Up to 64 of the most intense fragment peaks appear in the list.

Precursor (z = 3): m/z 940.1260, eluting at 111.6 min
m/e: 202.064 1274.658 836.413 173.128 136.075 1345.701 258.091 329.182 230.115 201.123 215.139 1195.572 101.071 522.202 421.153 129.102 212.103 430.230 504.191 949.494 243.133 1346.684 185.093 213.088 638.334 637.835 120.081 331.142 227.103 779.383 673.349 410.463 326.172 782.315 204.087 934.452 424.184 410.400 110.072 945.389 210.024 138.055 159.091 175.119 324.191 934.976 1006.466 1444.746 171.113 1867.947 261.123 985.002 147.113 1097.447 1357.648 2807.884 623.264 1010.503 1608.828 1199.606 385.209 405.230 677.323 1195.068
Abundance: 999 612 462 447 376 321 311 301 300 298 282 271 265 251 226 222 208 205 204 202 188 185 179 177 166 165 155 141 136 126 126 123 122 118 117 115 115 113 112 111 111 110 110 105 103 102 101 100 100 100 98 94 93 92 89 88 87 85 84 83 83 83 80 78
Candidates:
#1 SLQTPC[+57.0215]YTPYYVAPEVLGPEKYDK (confidence 99%)
PTMs: carbamidomethylation on C6
Mass error: -0.3 ppm
Intensity explained: 49%
Bonds covered: 12 of 23
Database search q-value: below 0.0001
Order not fixed by the main ion series: S1-L2, P5-Y7, P9-Y11, P14-V16, P19-D23
Fragment matches: y(1) (147.113), y(6) (779.383), y(7) (836.413), y(8) (949.494), y(11) (1274.658), y(11)^2 (637.835), y(12) (1345.701), y(12)^2 (673.349), y(13) (1444.746), y(16) (1867.947), y(17)^2 (985.002), y(20)^2 (1195.068), b(2) (201.123), b(3) (329.182), b(4) (430.230), y(1)-H2O (129.102), y(23)-NH3^2 (1357.648), a(2) (173.128), precursor-NH3^3 (934.452), int PEV (326.172), int PC[+57.0215]Y (421.153), int PYY (424.184), int TPC[+57.0215]Y (522.202), int PC[+57.0215]YTPY (782.315), imm Q (101.071), imm Y (136.075), y(11)^2 13C (638.334)

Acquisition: Source species: Dreissena rostriformis bugensis. Sample details: material: digestive gland. The protein sample was treated with trypsin for digestion. Spectra were acquired on Q Exactive HF-X.